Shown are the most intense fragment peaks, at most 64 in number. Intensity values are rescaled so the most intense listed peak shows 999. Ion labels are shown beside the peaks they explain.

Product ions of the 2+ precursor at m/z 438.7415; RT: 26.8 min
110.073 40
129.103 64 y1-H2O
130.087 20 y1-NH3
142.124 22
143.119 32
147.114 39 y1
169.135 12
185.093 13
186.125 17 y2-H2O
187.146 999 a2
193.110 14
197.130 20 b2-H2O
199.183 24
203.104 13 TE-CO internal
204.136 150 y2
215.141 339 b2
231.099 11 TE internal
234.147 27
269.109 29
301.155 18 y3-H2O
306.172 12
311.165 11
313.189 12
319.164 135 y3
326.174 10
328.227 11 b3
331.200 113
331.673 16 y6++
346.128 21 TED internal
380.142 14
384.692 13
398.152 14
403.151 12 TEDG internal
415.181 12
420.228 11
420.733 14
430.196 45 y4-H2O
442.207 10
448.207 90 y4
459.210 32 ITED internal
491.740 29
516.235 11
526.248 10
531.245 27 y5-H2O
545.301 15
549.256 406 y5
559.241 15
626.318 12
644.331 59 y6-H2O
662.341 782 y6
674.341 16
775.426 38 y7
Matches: {"TLITEDGK": 0.99}
Elemental formula: C37H65N9O15; Calculated mass: 875.4600 Da; Error: +9.6 ppm; Matched intensity: 86%; Organism: Homo sapiens; Order taken from the database: none

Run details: organism=Homo sapiens. Protein digestion was performed with trypsin. Precursor fragmentation: HCD.